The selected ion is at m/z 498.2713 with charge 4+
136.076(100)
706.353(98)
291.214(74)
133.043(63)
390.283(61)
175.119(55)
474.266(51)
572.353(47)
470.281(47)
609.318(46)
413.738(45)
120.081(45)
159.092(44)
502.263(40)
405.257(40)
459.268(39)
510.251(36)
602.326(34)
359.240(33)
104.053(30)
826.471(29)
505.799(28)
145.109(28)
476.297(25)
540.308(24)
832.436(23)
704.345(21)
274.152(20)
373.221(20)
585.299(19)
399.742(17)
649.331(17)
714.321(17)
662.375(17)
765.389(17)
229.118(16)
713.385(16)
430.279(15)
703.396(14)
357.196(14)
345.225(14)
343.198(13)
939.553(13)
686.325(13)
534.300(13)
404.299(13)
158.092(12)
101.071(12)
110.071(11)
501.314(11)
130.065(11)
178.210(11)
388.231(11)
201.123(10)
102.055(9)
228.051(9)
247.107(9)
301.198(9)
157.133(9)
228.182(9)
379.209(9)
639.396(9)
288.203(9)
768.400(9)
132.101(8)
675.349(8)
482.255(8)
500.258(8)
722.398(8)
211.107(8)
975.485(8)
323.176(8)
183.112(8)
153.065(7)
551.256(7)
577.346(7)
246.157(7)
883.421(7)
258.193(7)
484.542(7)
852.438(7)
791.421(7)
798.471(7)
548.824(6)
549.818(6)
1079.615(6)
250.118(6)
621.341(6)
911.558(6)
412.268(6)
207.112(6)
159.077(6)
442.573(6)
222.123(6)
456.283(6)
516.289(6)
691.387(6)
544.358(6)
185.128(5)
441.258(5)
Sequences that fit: {"(itraq4)-REPWLLASQYQDAIR": "confident, 99%"}
Theoretical neutral mass: 1989.0554 Da
Intensity explained: 34%
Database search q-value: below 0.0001
Observed mass: 1989.056 Da
Fragment matches:
136.076	imm. Y
175.119	y1
474.266	y4
470.281	b6^2
413.738	b5^2
159.092	imm. W
602.326	y5
359.240	y3
826.471	b5
505.799	b7^2
145.109	tag ion
540.308	b8-18^2
585.299	y5-17
765.389	y6
713.385	b4
357.196	b4^2
939.553	b6
158.092	y1-17
101.071	imm. Q
102.055	imm. E
288.203	y2
798.471	a5
1079.615	b8-18
911.558	a6

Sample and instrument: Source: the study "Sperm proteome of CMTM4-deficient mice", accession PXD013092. The sample was taken from Mus musculus. Sample details: material: sperm; itraq mix: Cmtm4 knockout and wild type. Proteolytic enzyme: trypsin. Instrument used: Q Exactive.